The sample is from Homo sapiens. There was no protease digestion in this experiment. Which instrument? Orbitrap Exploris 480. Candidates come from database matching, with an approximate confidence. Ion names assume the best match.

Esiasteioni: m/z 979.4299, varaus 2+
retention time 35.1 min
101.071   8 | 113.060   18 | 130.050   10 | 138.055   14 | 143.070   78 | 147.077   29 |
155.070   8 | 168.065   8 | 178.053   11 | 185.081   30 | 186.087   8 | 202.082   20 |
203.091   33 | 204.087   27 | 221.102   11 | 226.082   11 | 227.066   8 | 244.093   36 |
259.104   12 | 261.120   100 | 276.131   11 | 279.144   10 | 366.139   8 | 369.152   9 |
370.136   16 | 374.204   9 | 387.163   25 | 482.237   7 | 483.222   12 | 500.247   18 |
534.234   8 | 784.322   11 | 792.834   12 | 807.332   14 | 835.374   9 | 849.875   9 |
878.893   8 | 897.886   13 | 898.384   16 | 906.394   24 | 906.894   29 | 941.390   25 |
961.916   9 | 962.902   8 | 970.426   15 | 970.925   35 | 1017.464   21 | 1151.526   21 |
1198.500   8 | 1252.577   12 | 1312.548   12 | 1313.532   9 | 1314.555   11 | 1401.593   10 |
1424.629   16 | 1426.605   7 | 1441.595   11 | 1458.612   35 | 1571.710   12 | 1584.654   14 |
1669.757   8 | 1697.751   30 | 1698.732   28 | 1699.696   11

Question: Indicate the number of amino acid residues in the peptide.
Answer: The peptide is 18 residues long.

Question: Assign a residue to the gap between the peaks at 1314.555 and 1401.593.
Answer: Taking the difference yields 87.038, in agreement with serine (S), residue mass 87.032.

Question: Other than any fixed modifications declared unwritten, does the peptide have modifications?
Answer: Yes. Present: carbamidomethylation on C8 and carbamidomethylation on C15.

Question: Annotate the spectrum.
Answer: 261.120 (y2); 244.093 (y2-NH3); 1458.612 (y13); 970.925 (p-NH3 2+); 1697.751 (b16); 147.077 (y1); 906.894 (b17 2+ M+1); 941.390 (b9); 387.163 (b4); 906.394 (b17 2+); 1017.464 (y9); 1151.526 (b11); 202.082 (b2); 500.247 (b5); 1424.629 (b14); 370.136 (b4-NH3); 898.384 (b17-NH3 2+ M+1); 970.426 (p-H2O 2+); 1584.654 (b15); 807.332 (y7); 897.886 (b17-NH3 2+); 1252.577 (b12); 483.222 (b5-NH3); 792.834 (b15 2+); 259.104 (b3); 1314.555 (y11); 1441.595 (y13-NH3); 784.322 (b15-NH3 2+); 130.050 (y1-NH3); 1401.593 (y12); 369.152 (b4-H2O); 374.204 (y3); 101.071 (immonium Q); 534.234 (y4); 878.893 (y16 2+); 186.087 (internal GQ); 482.237 (b5-H2O)

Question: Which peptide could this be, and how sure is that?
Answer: SNGQLGSC[+57.0215]HPLTGDC[+57.0215]INQ
Conf.: firm, 99%
Alternatives: none

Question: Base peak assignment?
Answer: The peak at m/z 261.120 is the ion y2, which here means the last 2 residues (NQ), charge 1+.

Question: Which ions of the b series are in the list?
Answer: b2, b3, b4, b5, b9, b11, b12, b14, b15, b16 and b17.

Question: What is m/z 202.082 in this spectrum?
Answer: Peak at m/z 202.082, assigned b2: the first 2 residues (SN), charge 1+.